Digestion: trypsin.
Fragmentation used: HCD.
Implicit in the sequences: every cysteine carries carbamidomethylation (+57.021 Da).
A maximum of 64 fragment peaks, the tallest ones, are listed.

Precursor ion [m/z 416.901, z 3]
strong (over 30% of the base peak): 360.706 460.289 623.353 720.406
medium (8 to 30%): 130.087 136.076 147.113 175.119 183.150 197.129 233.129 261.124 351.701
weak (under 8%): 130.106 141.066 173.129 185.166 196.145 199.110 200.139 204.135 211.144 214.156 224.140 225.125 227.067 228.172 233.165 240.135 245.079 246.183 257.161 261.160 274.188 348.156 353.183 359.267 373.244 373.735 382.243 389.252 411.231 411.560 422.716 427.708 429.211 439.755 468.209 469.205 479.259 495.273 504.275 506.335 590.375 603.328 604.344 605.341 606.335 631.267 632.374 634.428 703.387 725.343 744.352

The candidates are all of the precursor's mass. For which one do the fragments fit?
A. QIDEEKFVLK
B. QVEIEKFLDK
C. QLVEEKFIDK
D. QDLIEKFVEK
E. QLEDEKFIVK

Option E. Matches among the b and y ions: 6 for A, 1 for B, 2 for C, 1 for D and 8 for E.

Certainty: very high
Peak annotations: 147.113 -> y1, 130.087 -> y1-NH3, 246.183 -> y2, 495.273 -> y8-H2O++, 468.209 -> b4-H2O, 506.335 -> y4, 225.125 -> b2-NH3, 359.267 -> y3, 224.140 -> b2-H2O, 353.183 -> b3-H2O, 634.428 -> y5, 214.156 -> a2, 439.755 -> y7++, 411.231 -> precursor-NH3+++, 504.275 -> y8++, 382.243 -> y6++, 725.343 -> b6-H2O, 228.172 -> y2-H2O